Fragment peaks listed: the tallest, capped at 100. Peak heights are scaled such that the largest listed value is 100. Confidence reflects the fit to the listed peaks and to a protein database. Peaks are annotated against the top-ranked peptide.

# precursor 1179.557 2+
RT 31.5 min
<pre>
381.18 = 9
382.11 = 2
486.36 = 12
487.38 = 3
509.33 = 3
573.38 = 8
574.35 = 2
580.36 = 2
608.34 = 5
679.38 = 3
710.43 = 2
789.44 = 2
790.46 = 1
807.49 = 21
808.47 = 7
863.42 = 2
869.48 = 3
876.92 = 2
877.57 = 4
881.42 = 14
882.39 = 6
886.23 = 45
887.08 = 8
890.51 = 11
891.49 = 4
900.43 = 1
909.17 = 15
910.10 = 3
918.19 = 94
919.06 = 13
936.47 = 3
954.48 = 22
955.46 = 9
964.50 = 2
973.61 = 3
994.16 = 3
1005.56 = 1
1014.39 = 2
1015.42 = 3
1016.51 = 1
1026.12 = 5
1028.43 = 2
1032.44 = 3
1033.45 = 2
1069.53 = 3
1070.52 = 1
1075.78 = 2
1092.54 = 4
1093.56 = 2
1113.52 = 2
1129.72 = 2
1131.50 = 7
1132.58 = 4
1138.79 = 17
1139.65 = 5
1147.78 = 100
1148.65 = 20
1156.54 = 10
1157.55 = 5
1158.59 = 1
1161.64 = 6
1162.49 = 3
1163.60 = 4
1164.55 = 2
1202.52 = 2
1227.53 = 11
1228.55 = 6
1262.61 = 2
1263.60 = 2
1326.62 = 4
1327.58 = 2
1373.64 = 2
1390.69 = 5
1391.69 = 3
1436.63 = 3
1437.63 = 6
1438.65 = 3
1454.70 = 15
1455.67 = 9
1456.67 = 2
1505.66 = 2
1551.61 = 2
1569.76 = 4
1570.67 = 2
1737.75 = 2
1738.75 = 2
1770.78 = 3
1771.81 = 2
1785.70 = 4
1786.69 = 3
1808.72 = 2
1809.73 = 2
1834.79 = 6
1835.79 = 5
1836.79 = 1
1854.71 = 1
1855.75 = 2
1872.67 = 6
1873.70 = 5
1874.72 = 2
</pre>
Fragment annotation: y4 at 486.36 | y5 +S at 573.38 | y6 +H at 710.43 | y7 +P at 807.49 | y8 +M[+15.9949] at 954.48 | y9 +D at 1069.53 | y10 +S at 1156.54 | y11 +A at 1227.53 | y12 +V at 1326.62 | y13 +Q at 1454.70 | y14 +D at 1569.76 | y16 +PA at 1737.75 | y16++ at 869.48 | y17 +P at 1834.79 | y17++ at 918.19 | y19++ +SE at 1026.12 | b10 at 1032.44 | b11 +V at 1131.50 | b12 +A at 1202.52 | b15 +SDM[+15.9949] at 1551.61 | b17 +PH at 1785.70 | b18 +S at 1872.67 | y8-H2O at 936.47 | y13-H2O at 1436.63 | y13-NH3 at 1437.63 | y17-H2O++ at 909.17 | b9-H2O at 886.23 | b10-NH3 at 1015.42 | b11-H2O at 1113.52 | y4 isotope at 487.38 | y5 isotope at 574.35 | y7 isotope at 808.47 | b9-H2O isotope at 887.08 | y8 isotope at 955.46 | b10-NH3 isotope at 1016.51 | b10 isotope at 1033.45 | y9 isotope at 1070.52 | b11 isotope at 1132.58 | y10 isotope at 1157.55 | y11 isotope at 1228.55 | y12 isotope at 1327.58 | y13-NH3 isotope at 1438.65 | y13 isotope at 1455.67 | y14 isotope at 1570.67 | y16 isotope at 1738.75 | b17 isotope at 1786.69 | y17 isotope at 1835.79 | b18 isotope at 1873.70
Assignment: [-17.0265]-QPVSEPPADQVASDM[+15.9949]PHSPTLR
Chance of being right: 99%
Next best: nothing close
Mods: cyclisation to pyroglutamate on the N-terminus and oxidation on M15; Chemical formula: C100H156N28O36S; Share of listed intensity explained: 57%; Bonds covered: 14 of 21; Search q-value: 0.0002; Neutral mass: 2357.099 Da; Residues whose order the peaks leave open: Q1-V3, S4-E5, P7-A8, P19-R22

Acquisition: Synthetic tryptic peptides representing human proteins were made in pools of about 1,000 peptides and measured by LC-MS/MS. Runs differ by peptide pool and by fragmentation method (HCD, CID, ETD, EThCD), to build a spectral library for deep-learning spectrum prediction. Conditions of this sample: run type: standard; material: synthetic tryptic peptide pool. MS instrument: Orbitrap Fusion ETD | fragmentation: CID. Low-resolution MS/MS; allow 0.5 m/z on fragment masses. No biological sample was used; the peptides were synthesised.